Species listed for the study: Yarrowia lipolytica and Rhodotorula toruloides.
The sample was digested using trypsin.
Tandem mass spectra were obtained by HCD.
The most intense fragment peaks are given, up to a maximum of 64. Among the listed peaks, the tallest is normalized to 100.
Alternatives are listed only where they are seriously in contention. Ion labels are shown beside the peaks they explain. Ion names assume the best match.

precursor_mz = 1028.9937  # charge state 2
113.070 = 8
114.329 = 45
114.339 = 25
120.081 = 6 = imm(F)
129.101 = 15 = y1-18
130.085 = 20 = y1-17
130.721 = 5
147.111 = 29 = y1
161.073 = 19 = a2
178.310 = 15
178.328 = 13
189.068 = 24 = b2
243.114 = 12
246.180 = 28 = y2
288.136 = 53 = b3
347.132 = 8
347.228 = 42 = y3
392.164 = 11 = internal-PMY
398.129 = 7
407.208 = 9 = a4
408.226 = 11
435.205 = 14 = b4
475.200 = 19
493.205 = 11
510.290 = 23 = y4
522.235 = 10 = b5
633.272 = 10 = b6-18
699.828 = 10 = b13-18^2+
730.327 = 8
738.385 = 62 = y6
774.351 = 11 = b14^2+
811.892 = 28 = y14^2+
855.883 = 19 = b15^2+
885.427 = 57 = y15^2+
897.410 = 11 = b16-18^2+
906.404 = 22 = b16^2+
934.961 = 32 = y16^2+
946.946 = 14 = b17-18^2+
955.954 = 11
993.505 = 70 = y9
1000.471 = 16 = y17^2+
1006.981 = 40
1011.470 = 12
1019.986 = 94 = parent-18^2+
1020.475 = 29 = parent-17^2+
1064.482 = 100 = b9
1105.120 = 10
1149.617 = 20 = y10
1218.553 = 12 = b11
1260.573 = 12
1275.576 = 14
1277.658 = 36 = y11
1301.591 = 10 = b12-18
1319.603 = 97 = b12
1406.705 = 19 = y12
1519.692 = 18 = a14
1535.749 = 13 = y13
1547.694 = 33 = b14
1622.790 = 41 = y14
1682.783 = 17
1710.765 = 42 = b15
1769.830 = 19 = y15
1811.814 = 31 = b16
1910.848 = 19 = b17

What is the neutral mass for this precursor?
2055.973 Da. Working: subtract the proton mass 1.00728 from the m/z, then multiply by 2.

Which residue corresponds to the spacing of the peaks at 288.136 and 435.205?
The interval measures 147.069 and matches phenylalanine (F), residue mass 147.068.

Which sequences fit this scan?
{"GMVFSEEQRPGTPMYTVK": "confident, 99%"}

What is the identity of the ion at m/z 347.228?
m/z 347.228 is y3: the last 3 residues (TVK), charge 1+.

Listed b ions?
b2, b3, b4, b5, b9, b11, b12, b14, b15, b16 and b17.

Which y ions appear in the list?
y1, y2, y3, y4, y6, y9, y10, y11, y12, y13, y14, y15, y16 and y17.

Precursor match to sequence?
The theoretical value, m/z 1028.9952, yields a relative error of -1.4 ppm.